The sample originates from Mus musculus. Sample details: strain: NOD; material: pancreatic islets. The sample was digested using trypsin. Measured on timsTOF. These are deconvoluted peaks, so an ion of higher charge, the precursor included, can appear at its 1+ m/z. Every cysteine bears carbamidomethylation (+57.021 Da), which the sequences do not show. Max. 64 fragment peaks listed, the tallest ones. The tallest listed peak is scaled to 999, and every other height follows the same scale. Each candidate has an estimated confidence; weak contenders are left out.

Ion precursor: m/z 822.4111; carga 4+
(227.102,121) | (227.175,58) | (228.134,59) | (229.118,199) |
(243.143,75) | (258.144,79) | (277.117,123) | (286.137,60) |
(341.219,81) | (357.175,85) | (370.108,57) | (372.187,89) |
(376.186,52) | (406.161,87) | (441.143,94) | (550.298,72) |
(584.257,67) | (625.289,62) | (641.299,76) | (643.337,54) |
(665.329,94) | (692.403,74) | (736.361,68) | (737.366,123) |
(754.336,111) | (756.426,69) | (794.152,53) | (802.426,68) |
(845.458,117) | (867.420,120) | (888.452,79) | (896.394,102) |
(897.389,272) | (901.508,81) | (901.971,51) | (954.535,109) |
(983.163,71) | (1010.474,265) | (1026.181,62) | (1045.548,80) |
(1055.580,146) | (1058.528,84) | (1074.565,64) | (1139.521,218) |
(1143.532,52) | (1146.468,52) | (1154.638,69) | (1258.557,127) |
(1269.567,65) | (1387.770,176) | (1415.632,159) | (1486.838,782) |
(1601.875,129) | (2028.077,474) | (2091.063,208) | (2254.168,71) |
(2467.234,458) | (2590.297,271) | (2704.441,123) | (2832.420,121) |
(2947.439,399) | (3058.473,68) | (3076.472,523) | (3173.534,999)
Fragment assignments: y12+ (1387.770), y13+ (1486.838), y14+ (1601.875), y16++ (901.508), y18+ (2028.077), y22+ (2590.297), y24+ (2832.420), y25+ (2947.439), y25+++ (983.163), y26+ (3076.472), y26+++ (1026.181), y27+ (3173.534), y27+++ (1058.528), b5+ (584.257), y26-H2O+ (3058.473), PE internal (227.102), LD internal (229.118)
Candidate sequences:
1. IPEDEIWQPEPESLDVPARPITSTFLER + a sodium ion in place of a proton (+21.982 Da) (site open) (weak)